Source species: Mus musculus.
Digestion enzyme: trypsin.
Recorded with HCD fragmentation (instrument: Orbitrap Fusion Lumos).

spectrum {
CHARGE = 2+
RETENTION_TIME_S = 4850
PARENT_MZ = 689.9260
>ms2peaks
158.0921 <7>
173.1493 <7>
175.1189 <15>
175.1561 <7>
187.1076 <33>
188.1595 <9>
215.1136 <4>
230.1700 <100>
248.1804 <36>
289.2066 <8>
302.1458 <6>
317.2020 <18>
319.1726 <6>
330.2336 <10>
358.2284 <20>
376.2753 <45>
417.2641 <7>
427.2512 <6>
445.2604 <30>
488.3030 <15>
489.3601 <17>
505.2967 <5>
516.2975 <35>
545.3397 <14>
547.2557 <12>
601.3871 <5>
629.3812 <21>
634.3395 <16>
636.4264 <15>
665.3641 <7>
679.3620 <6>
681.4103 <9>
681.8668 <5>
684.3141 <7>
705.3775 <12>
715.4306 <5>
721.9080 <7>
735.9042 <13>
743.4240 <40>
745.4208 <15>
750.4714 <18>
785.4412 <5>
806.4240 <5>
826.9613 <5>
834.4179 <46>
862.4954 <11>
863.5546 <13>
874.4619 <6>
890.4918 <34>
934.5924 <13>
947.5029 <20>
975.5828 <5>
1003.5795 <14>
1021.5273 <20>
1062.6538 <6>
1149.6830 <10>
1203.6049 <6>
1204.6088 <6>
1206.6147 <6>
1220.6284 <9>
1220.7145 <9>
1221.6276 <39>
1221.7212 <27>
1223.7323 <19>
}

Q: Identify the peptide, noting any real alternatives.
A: [TMT6plex]-SQALNFIK[TMT6plex], probability 99%

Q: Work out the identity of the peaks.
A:
230.1700  intact tag
289.2066  a1
317.2020  b1
376.2753  y1
417.2641  a2
427.2512  b2-18
445.2604  b2
488.3030  a3
489.3601  y2
516.2975  b3
601.3871  a4
629.3812  b4
636.4264  y3
681.4103  precursor-17^2
715.4306  a5
743.4240  b5
750.4714  y4
862.4954  a6
863.5546  y5
890.4918  b6
934.5924  y6
975.5828  a7
1003.5795  b7
1062.6538  y7

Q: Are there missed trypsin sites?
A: Missed cleavages: none.

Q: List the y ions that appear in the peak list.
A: y1, y2, y3, y4, y5, y6 and y7.

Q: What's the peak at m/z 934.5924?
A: The ion at m/z 934.5924 is y6, corresponding to the last 6 residues (ALNFIK), charge 1+.